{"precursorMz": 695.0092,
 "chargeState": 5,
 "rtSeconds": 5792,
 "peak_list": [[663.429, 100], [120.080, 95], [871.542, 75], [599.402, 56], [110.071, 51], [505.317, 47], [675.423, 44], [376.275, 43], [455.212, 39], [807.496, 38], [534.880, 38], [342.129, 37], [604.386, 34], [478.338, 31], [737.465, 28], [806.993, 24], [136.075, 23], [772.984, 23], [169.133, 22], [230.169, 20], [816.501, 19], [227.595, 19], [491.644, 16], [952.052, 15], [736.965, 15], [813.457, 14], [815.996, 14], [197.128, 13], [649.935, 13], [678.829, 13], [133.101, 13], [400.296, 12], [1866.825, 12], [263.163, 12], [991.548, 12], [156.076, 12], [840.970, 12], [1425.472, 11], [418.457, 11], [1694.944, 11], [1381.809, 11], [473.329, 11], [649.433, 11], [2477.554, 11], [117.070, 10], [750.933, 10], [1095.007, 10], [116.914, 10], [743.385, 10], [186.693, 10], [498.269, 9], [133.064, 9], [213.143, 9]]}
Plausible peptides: {"(+229.16)-K(+229.16)AIALLEQFASMTGIPEDIIPVAVEK(+229.16)": "strong"}
PTMs: a TMT 6/10/11-plex tag on the N-terminus, a TMT 6/10/11-plex tag on K1 and a TMT 6/10/11-plex tag on K26
Molecular formula: C151[13C]12H271N32[15N]3O44S
Mass error: +0.5 ppm
Intensity explained: 63%
Cleavages seen: 11 of 25
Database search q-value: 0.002
Protein match: Carboxylesterase 1F (Ces1f, Q91WU0)
Location: 375-400
Species: Mus musculus
Assigned peaks: 663.43 is b8 2+ | 120.08 is immonium F | 871.54 is y6 | 599.40 is b7 2+ | 505.32 is y2 | 675.42 is y4 | 376.28 is y1 | 455.21 is int. IPED | 807.50 is b11-H2O 2+ isotope | 534.88 is b6 2+ | 342.13 is int. PED | 604.39 is y3 | 478.34 is b5 2+ | 806.99 is b11-H2O 2+ | 169.13 is int. PV-CO | 230.17 is cleaved tag | 816.50 is b11 2+ isotope | 736.97 is b9 2+ | 816.00 is b11 2+ | 197.13 is int. PV

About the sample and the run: Organism of origin: Mus musculus. Sample details: strain: C57BL/6N; sex: male and female mixed in TMT set. For digestion, trypsin was used. The instrument in this experiment was Orbitrap Exploris 240; ions were fragmented by HCD.